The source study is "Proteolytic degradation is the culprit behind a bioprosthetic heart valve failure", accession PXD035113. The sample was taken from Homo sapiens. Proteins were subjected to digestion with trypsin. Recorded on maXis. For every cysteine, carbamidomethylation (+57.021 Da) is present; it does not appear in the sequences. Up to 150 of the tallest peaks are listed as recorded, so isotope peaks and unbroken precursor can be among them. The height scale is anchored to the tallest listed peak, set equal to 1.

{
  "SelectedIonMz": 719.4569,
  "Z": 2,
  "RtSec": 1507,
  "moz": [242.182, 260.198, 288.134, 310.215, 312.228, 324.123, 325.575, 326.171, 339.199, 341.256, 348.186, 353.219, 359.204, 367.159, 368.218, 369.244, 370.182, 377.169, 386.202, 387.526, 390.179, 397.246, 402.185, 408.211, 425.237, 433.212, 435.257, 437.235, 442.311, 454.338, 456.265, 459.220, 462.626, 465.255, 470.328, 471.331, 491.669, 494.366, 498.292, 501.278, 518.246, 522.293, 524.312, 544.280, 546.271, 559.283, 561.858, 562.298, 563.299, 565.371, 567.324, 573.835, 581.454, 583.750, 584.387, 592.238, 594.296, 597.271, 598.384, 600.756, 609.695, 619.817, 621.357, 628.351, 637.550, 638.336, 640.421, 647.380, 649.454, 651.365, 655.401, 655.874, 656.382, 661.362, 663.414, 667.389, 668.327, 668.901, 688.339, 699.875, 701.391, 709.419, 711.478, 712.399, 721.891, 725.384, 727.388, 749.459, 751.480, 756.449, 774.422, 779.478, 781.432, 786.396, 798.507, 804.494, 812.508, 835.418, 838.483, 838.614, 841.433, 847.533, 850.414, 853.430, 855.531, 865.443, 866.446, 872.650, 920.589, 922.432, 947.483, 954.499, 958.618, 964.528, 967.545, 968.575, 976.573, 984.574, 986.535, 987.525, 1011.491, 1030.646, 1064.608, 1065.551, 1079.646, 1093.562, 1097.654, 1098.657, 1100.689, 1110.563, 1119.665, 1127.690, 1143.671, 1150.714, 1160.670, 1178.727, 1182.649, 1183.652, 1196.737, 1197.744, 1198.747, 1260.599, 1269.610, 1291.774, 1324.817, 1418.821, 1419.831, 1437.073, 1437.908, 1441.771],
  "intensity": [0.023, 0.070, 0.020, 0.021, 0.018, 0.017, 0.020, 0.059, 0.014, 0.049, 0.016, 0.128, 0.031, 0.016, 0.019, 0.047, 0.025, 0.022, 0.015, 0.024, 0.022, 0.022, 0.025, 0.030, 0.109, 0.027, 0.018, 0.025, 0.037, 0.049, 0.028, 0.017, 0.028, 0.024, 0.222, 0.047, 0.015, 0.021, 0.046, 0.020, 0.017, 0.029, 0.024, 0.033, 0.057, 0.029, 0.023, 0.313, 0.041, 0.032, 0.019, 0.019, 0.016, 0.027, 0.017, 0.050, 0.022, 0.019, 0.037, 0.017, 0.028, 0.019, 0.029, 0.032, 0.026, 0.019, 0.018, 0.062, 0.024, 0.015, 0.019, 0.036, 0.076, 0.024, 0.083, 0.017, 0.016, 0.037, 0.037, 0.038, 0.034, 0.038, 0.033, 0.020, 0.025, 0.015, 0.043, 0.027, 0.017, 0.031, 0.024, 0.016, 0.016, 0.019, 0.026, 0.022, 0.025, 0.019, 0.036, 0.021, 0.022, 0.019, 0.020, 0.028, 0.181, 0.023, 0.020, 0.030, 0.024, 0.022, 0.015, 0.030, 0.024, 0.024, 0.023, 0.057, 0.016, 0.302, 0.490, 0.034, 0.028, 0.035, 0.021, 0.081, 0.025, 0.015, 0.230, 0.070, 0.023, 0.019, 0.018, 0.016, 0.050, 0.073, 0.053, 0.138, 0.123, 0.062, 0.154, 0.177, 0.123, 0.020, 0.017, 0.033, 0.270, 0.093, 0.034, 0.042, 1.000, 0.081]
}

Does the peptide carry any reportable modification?
Negative.

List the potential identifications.
IKVIEGSLQPIIK
Assignment confidence: secure
Lower-ranked matches: none

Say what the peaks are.
  1437.91 prec
  984.57 y9
  1324.82 y12
  1097.65 y10
  470.33 y4
  855.53 y8
  1197.74 y11+i
  1196.74 y11
  1178.73 b11
  1198.75 y11+2i
  1150.71 a11
  1098.66 y10+i
  260.20 y2
  968.58 b9
  454.34 b4
  341.26 b3
  471.33 y4+i
  709.42 b7-18
  598.38 y5
  711.48 y6
  1291.77 b12
  565.37 b5-18
  798.51 y7
  1079.65 y10-18
  524.31 b10-18(2+)
  242.18 b2
  967.55 y9-17
  386.20 GSLQ internal

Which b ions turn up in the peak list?
b2, b3, b4, b9, b11 and b12.

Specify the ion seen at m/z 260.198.
m/z 260.198 is labelled y2, which refers to the last 2 residues (IK), charge 1+.